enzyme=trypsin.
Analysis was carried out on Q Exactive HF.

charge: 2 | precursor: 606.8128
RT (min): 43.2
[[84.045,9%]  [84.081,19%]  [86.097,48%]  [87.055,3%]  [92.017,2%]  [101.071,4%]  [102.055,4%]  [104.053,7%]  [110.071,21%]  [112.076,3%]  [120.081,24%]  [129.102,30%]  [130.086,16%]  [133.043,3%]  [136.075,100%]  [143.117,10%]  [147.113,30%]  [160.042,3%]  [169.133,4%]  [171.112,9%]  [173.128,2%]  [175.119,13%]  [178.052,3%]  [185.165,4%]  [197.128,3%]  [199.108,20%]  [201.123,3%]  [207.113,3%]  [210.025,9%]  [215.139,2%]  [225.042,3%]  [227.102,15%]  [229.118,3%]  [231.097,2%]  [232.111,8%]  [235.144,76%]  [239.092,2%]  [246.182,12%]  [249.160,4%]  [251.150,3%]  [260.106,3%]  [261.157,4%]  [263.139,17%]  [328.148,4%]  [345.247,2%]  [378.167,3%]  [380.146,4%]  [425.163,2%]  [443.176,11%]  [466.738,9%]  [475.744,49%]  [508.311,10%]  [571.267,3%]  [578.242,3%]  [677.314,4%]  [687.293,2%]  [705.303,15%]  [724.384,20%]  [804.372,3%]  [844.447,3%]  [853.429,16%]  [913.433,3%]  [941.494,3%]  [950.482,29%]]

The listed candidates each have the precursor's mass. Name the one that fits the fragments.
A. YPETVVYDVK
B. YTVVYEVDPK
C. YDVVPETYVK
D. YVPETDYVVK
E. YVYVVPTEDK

Candidate D.

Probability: 0.99
Labelled peaks: {"E-H2O immonium": 84.045, "K-NH3 immonium": 84.081, "E immonium": 102.055, "y1-H2O": 129.102, "y1-NH3": 130.086, "Y immonium": 136.075, "y1": 147.113, "int. VP-CO": 169.133, "int. VP": 197.128, "int. PE-CO": 199.108, "int. PE": 227.102, "int. ET": 231.097, "a2": 235.144, "y2": 246.182, "b2": 263.139, "int. PET": 328.148, "y3": 345.247, "int. DYV": 378.167, "int. TDY": 380.146, "int. PETD": 443.176, "y8-H2O^2": 466.738, "y8^2": 475.744, "y4": 508.311, "a6": 677.314, "b6-H2O": 687.293, "b6": 705.303, "y6": 724.384, "y7": 853.429, "y8": 950.482}